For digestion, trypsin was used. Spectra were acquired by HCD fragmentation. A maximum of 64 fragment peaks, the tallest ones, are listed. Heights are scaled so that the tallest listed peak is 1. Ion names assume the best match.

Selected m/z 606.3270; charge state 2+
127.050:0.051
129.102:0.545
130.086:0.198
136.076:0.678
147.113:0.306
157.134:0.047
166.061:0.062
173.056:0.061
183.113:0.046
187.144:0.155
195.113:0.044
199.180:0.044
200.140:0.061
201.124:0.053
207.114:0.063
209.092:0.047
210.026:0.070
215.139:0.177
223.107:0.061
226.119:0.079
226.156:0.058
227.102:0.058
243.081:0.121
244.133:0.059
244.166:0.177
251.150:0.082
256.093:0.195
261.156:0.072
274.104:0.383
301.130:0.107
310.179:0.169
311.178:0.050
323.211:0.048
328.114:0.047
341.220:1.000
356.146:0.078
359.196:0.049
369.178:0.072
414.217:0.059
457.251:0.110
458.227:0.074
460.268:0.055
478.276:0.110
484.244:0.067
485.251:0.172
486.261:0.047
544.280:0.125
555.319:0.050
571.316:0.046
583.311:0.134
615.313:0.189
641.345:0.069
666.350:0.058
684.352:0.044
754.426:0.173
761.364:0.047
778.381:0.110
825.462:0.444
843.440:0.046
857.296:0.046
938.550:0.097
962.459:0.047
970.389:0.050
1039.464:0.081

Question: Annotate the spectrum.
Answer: y1-H2O = 129.102, y1-NH3 = 130.086, imm. Y = 136.076, y1 = 147.113, b2 = 173.056, TL-CO internal = 187.144, PP internal = 195.113, TL internal = 215.139, y2-H2O = 226.156, y2 = 244.166, b3-H2O = 256.093, b3 = 274.104, YH internal = 301.130, y3-H2O = 323.211, y3 = 341.220, b4-H2O = 369.178, LYH internal = 414.217, b5 = 458.227, y4-H2O = 460.268, y4 = 478.276, ALYH internal = 485.251, b6 = 571.316, y5 = 641.345, y6 = 754.426, y7 = 825.462, y8 = 938.550

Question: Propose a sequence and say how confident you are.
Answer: GDTLALYHPPK
Chance of being right: 99%

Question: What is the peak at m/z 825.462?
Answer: At m/z 825.462: y7, corresponding to the last 7 residues (ALYHPPK), charge 1+.